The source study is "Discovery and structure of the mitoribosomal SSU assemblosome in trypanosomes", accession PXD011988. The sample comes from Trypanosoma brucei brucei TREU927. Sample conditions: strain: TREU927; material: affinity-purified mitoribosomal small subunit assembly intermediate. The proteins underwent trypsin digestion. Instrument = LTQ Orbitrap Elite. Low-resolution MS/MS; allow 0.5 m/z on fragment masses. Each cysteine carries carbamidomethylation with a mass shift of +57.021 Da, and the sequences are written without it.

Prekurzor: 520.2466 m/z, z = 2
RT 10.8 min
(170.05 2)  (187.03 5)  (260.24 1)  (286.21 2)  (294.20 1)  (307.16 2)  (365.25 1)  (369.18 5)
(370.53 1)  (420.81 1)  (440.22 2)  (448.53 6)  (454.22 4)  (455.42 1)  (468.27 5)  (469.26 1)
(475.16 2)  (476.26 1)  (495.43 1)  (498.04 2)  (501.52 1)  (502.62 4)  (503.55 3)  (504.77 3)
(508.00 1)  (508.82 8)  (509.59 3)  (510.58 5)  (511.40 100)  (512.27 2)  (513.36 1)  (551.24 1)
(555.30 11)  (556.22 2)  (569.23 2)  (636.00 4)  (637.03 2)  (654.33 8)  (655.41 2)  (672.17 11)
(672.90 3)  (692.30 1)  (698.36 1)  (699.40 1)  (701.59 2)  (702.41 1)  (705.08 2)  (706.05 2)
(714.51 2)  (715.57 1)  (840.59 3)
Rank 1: QAGEVTFCK
P(correct): 0.99
Modified residues: only the fixed ones
Formula: C44H70N12O15S
Calculated monoisotopic mass: 1038.4804 Da
Error: -1.7 ppm
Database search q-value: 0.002
Precursor neutral mass: 1038.479 Da
Stretches of unproven order: Q1-E4, C8-K9
Matched peaks: {"y2": 307.16, "b4-NH3": 369.18, "y3": 454.22, "b5-NH3": 468.27, "b5-NH3 M+1": 469.26, "prec-H2O 2+": 511.40, "y4": 555.30, "y4 M+1": 556.22, "y5": 654.33, "y5 M+1": 655.41}